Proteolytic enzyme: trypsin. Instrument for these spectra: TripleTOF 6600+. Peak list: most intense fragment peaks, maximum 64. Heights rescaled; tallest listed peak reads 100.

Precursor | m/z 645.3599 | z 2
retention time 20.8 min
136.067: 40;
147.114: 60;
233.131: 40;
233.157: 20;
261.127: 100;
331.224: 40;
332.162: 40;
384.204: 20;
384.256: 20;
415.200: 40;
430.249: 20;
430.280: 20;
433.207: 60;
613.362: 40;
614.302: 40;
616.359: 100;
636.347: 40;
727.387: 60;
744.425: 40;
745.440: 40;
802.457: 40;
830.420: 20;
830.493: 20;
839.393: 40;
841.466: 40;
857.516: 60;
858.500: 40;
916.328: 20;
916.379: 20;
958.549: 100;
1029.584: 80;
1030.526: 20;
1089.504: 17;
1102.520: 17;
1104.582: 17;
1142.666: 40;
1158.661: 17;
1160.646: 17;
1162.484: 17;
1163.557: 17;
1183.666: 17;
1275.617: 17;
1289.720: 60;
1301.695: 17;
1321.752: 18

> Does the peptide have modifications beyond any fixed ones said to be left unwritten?
Yes, namely oxidation on M1.

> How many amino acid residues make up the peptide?
12 residues long.

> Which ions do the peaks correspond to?
y1 +K 147.114
y6 616.359
y7 +Q 744.425
y8 +L 857.516
y9 +T 958.549
y10 +A 1029.584
y11 +L 1142.666
b2 +M(ox)L 261.127
b3 +A 332.162
b4 +T 433.207
b10 1030.526
y7-NH3 727.387
b4-H2O 415.200
a2 233.131
precursor-CH4SO++ 613.362
precursor-H2O++ 636.347

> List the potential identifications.
M(ox)LATLQGVEAIK (prob. 0.99)

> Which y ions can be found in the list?
y1, y6, y7, y8, y9, y10 and y11.

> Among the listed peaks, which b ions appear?
b2, b3, b4 and b10.

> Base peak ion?
m/z: 616.359 | Ion: y6 | Description: the last 6 residues (GVEAIK), charge 1+